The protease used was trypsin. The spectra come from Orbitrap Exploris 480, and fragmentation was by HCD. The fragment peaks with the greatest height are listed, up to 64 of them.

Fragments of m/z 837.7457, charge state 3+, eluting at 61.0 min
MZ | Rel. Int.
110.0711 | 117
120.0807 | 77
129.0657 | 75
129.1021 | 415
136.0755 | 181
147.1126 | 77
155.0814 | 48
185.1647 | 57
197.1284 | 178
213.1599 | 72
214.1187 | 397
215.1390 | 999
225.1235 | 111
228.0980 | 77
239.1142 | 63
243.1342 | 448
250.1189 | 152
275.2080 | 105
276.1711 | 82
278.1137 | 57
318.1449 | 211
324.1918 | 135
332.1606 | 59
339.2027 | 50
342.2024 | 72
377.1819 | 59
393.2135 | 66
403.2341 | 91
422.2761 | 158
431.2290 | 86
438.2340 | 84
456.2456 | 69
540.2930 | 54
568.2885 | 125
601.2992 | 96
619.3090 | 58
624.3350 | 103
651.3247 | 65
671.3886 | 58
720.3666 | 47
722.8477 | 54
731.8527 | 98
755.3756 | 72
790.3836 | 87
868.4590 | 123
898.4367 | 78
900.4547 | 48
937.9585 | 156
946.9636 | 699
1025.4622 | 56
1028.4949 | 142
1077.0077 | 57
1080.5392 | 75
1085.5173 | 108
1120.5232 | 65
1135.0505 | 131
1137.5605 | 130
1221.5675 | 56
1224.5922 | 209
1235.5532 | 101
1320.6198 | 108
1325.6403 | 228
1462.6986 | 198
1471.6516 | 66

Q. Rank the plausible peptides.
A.
* EIVNYPGYIHTSGPDLMSDFKK: 99%

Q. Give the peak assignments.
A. 215.1390 = a2 | 946.9636 = y17++ | 243.1342 = b2 | 129.1021 = y1-H2O | 214.1187 = int. VN | 1325.6403 = y12 | 318.1449 = int. YPG | 1224.5922 = y11 | 1462.6986 = y13 | 136.0755 = imm. Y | 422.2761 = y3 | 937.9585 = y17-H2O++ | 250.1189 = int. NY-CO | 1028.4949 = y18++ | 324.1918 = b3-H2O | 1135.0505 = y20++ | 1137.5605 = y10 | 568.2885 = int. PGYIH | 868.4590 = y7 | 110.0711 = imm. H | 225.1235 = b2-H2O | 1085.5173 = y19++ | 275.2080 = y2 | 624.3350 = y5 | 731.8527 = y13++ | 601.2992 = b5-H2O | 431.2290 = int. PGYI | 438.2340 = b4-H2O | 276.1711 = int. FK | 898.4367 = y16++ | 147.1126 = y1 | 120.0807 = imm. F | 1080.5392 = y9 | 342.2024 = b3 | 755.3756 = y6 | 213.1599 = int. IV | 456.2456 = b4 | 239.1142 = int. HT | 377.1819 = int. VNY | 619.3090 = b5 | 185.1647 = int. IV-CO | 1077.0077 = y19-NH3++ | 278.1137 = int. NY | 722.8477 = y13-H2O++ | 155.0814 = int. PG

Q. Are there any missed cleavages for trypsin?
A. Missed cleavages: 1; C-terminal to K21.

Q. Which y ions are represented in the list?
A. y1, y2, y3, y5, y6, y7, y9, y10, y11, y12, y13, y16, y17, y18, y19 and y20.

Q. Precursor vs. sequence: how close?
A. Error 0.0 ppm vs. calculated m/z 837.7457.

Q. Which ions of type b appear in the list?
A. b2, b3, b4 and b5.